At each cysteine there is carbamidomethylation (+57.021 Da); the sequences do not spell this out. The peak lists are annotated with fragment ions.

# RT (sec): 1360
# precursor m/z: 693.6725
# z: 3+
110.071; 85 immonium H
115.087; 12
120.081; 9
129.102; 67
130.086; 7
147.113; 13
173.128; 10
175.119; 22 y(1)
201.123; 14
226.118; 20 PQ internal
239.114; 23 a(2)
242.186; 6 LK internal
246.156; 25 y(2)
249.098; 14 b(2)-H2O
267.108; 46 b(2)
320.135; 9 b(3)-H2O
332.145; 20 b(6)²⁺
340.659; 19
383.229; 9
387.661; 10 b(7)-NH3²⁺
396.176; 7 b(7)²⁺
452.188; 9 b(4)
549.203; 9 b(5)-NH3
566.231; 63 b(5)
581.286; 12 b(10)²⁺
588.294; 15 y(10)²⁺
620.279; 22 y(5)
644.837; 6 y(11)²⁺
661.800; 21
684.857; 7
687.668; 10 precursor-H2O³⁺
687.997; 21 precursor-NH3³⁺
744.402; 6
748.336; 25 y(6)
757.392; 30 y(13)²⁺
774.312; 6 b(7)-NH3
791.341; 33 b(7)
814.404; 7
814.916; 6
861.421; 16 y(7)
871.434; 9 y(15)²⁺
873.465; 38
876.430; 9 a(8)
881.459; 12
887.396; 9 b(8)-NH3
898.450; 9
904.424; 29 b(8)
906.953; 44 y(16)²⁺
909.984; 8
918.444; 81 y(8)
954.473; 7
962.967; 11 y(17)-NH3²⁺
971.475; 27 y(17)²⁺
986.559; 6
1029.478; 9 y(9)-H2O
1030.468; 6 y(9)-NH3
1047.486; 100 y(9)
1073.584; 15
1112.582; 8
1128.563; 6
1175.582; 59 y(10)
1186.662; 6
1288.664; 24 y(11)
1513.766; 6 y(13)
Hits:
1) HEANNPQLKEGLQNMEAR, secure, 99%
Modified residues: none
Monoisotopic mass: 2077.9963 Da
Intensity explained: 76%
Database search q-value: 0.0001
Organism: Homo sapiens
Precursor neutral mass: 2077.996 Da
Order not fixed by the main ion series: N14-E16

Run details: Origin (species): Homo sapiens. Recorded for this sample: material: right atrium biopsy; clinical group: mitral valve regurgitation; fraction: 10. Proteins were subjected to digestion with trypsin. MS2 spectra: HCD, acquired on Q Exactive.